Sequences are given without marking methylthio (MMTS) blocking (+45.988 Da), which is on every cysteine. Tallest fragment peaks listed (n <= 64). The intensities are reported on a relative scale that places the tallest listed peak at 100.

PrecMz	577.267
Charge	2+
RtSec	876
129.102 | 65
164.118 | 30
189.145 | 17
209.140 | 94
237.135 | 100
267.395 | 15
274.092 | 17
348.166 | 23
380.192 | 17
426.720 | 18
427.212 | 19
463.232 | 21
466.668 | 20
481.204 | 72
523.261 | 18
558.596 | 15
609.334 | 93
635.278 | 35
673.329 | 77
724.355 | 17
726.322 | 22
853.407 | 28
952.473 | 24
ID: HVEDPGPQM[Oxidation]K
Reliability: high
Intensity explained: 73%
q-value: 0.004
Source protein: Uncharacterized protein (AXG93_2265s1120, A0A176WDM4)
Location: 246-255
Measured neutral mass: 1152.519 Da
Stretches of unproven order: H1-V2, E3-D4, P5-G6, P7-K10
Peaks accounted for: y6 (673.329); b2 (237.135); b4 (481.204); b6 (635.278); y1-H2O (129.102); y6-CH4SO (609.334); y8-CH4SO (853.407); y9-CH4SO (952.473); b3-H2O (348.166); a2 (209.140); internal PGPQ (380.192)

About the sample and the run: Source species: Marchantia polymorpha. The peptides come from proteins digested with trypsin. The measurements used Orbitrap Exploris 480 as the mass spectrometer and HCD for fragmentation.